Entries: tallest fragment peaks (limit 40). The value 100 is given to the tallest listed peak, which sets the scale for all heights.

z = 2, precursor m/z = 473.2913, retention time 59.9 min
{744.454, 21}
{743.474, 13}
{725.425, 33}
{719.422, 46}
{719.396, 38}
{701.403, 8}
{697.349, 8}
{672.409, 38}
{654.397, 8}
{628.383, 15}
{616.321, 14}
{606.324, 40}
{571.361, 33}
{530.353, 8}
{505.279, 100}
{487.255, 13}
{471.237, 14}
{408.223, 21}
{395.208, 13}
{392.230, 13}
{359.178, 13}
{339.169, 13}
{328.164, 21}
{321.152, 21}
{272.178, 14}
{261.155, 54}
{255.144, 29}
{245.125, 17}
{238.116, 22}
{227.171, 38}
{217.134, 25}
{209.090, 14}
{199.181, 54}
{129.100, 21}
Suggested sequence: IILTPFGGK
Assignment confidence: very strong, 99%
PTMs: none; Theoretical neutral mass: 944.5695 Da; Precursor error: -1.5 ppm; Explained intensity: 37%; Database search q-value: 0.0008; Neutral mass: 944.568 Da
Assigned peaks: y5 505.279; a2 199.181; y3 261.155; y6 606.324; y7 719.396; y4 408.223; y7-H2O 701.403

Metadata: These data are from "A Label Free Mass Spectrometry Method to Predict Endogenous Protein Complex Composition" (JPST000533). Organism of origin: Arabidopsis thaliana. Protease used: trypsin.